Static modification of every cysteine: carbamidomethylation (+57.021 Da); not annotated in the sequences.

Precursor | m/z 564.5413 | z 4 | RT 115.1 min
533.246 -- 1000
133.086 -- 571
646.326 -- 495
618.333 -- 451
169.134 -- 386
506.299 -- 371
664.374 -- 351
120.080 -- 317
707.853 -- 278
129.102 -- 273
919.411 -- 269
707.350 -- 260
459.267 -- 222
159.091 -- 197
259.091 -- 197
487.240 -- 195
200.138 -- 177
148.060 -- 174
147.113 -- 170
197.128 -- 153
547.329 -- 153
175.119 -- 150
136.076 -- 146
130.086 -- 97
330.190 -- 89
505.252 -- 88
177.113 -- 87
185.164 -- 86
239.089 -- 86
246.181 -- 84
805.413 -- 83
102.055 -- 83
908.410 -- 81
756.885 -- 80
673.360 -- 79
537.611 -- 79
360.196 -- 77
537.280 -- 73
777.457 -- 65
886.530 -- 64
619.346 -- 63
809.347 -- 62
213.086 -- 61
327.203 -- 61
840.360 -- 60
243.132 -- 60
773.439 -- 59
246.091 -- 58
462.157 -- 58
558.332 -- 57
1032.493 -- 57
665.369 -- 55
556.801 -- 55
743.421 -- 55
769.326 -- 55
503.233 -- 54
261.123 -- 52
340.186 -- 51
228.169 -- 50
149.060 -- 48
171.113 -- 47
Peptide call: DRFNIPVADDQLEHVPYVK, 0.90
Mods: none; Error: -0.9 ppm; Explained intensity: 48%; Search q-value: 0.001; Neutral mass: 2254.136 Da; Residues whose order the peaks leave open: D1-N4, A8-D10, Q11-V15, P16-Y17
Ions assigned:
y1: 147.113
y2: 246.181
y4: 506.299
y9^2: 556.801
y12^2: 707.350
y13^2: 756.885
y14^2: 805.413
y14^3: 537.280
b4: 533.246
b5: 646.326
y1-H2O: 129.102
y1-NH3: 130.086
y2-H2O: 228.169
a4: 505.252
a5: 618.333
immonium E: 102.055
immonium F: 120.080
immonium Y: 136.076
y14^3 iso1: 537.611
y12^2 iso1: 707.853

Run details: The proteins had been digested by trypsin. Fragmentation was carried out by HCD, with Q Exactive HF as the instrument.